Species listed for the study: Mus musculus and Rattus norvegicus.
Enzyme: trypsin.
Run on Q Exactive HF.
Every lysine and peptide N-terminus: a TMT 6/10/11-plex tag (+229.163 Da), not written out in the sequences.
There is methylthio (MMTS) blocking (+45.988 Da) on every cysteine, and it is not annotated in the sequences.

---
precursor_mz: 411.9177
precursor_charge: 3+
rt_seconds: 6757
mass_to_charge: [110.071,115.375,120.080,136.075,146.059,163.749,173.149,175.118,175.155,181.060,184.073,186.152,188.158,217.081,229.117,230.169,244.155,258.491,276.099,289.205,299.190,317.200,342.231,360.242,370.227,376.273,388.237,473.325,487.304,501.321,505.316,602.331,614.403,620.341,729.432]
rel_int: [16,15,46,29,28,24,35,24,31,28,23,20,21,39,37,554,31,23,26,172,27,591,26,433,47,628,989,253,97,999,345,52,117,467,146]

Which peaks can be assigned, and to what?
- 229.117: LD internal
- 230.169: tag ion
- 244.155: y2-H2O^2
- 289.205: a1
- 317.200: b1
- 360.242: a2
- 370.227: b2-H2O
- 376.273: y1
- 388.237: b2
- 473.325: a3
- 487.304: y2-H2O
- 501.321: b3
- 505.316: y2
- 602.331: y3-H2O
- 614.403: b4
- 620.341: y3
- 729.432: b5

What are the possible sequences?
* SALLDEK - high

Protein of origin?
Myosin-10 (Myh10, Q61879, Mus musculus), residues 1725 to 1731 (other genes whose proteins hold it: 2).